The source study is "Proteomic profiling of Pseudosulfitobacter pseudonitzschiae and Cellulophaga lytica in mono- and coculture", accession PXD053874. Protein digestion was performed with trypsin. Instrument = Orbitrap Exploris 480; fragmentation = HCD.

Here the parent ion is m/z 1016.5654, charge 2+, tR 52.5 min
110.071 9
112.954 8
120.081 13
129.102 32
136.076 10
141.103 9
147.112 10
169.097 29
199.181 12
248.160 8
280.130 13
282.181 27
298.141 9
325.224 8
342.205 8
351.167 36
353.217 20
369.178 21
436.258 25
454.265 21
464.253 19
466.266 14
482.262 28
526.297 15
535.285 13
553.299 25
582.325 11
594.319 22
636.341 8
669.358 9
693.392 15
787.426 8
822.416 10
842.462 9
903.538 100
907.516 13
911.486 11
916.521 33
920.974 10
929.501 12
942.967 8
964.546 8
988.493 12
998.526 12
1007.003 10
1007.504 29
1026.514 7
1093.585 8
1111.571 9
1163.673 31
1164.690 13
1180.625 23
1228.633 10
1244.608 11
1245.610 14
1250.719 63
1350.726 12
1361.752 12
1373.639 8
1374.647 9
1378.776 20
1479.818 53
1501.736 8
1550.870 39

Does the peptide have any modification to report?
None to report.

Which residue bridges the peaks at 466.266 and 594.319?
Peak-to-peak difference 128.053; matches glutamine (Q), residue mass 128.059.

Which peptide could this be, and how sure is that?
EAPALATQSFLPIVQAFTK
Reliability: 99%
Other candidates: none

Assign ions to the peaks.
imm(F)	120.08
y1-18	129.10
int. AP-28	141.10
y1	147.11
int. AP	169.10
y2	248.16
b3-18	280.13
int. PAL	282.18
b3	298.14
b4-18	351.17
int. APAL	353.22
b4	369.18
a5	454.27
b5-18	464.25
y4	466.27
b5	482.26
b6-18	535.29
b6	553.30
int. PALATQ	582.33
y5	594.32
b7-18	636.34
y6	693.39
y8	903.54
y17-18^2+	907.52
y17^2+	916.52
b11-18	1111.57
y10	1163.67
y11	1250.72
y12-17	1361.75
y12	1378.78
y13	1479.82
y14	1550.87

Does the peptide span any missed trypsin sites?
Zero missed sites.

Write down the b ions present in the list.
b3, b4, b5 and b6.

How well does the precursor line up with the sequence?
Referenced to the computed m/z of 1016.5593, the error is +6.0 ppm.

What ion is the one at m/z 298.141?
m/z 298.141 corresponds to b3, i.e. the first 3 residues (EAP), charge 1+.